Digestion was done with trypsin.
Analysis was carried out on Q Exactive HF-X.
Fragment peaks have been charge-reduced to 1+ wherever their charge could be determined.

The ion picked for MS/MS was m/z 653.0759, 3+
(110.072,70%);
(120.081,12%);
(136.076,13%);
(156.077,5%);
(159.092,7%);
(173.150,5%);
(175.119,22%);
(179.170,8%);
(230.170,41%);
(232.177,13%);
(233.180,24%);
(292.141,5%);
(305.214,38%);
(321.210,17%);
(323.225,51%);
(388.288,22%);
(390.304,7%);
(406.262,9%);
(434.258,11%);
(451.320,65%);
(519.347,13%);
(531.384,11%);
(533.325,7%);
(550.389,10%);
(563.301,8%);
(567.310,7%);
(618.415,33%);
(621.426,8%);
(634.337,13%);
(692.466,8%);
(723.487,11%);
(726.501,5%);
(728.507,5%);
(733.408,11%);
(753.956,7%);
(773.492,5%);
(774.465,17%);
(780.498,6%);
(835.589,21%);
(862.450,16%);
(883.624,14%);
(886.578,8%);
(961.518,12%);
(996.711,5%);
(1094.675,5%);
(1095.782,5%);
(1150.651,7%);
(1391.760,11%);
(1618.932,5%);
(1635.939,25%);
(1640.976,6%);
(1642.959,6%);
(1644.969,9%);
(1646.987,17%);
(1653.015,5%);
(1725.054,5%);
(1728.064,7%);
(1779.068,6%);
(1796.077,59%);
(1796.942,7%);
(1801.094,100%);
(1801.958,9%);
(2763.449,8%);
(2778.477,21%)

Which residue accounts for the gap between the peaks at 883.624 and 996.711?
The gap equals 113.087 and corresponds to leucine or isoleucine (L/I), which has a residue mass of 113.084.

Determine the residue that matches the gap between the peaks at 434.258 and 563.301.
Here the gap is 129.043, a match for glutamate (E) with its residue mass of 129.043.

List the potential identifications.
- (+304.21)-EEAVEVLK(+304.21)K(+304.21) (prob. 0.99)

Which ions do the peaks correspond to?
451.320 y1, 883.624 y2, 996.711 y3, 1095.782 y4, 434.258 b1, 563.301 b2, 634.337 b3, 733.408 b4, 862.450 b5, 961.518 b6, 753.956 b8²⁺, 406.262 a1, 305.214 cleaved tag

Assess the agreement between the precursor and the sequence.
The mass error is -0.9 ppm, as the calculated m/z is 653.0765.

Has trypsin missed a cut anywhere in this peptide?
Missed sites: 1, after K8.

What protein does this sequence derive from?
Proteasome subunit beta (PSMB2, A0A9F2QX60), residues 154 to 162.

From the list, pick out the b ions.
b1, b2, b3, b4, b5, b6 and b8.